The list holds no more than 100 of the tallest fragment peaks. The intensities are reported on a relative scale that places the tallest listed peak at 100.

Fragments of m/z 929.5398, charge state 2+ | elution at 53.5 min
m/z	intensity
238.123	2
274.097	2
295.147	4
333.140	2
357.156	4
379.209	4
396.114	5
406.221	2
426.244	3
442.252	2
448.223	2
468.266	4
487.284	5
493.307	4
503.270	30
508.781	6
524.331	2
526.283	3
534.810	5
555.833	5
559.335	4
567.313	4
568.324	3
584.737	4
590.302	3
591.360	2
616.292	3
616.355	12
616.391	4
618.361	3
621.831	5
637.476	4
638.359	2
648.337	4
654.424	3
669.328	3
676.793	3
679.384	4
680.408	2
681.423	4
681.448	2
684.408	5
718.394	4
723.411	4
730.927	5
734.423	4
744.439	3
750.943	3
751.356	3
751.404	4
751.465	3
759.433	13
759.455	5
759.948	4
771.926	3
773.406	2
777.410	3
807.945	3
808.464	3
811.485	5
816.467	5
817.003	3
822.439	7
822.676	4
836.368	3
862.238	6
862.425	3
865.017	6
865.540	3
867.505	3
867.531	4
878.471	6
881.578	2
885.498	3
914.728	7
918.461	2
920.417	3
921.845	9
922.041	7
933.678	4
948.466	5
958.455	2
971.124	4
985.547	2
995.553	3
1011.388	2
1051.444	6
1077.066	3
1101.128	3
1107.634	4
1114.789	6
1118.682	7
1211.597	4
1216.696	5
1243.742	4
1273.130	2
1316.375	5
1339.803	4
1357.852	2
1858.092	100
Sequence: LLNPELAIQHILPC(+57.02)VK
Assignment confidence: 0.30
Other contenders: ILNPEIAIQHILPC(+57.02)VK, 0.30; ILNPELAIQHILPC(+57.02)VK, 0.30
Mass alone cannot separate the I and L versions.
Ion assignments for the first candidate: 406.221 (y3), 503.270 (y4), 616.355 (y5), 1107.634 (y9), 759.433 (y13^2), 816.467 (y14^2), 567.313 (b5), 680.408 (b6), 807.945 (y14-NH3^2), 734.423 (b7-NH3)

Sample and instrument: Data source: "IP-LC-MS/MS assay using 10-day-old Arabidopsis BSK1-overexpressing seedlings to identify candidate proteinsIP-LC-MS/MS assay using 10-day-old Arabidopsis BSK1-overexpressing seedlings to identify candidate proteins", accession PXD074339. The material is from Arabidopsis thaliana. Conditions of this sample: material: seedlings; time: 10 days; extract: anti-GFP immunoprecipitation. Digest: trypsin. MS/MS on timsTOF Pro, fragmentation by CID.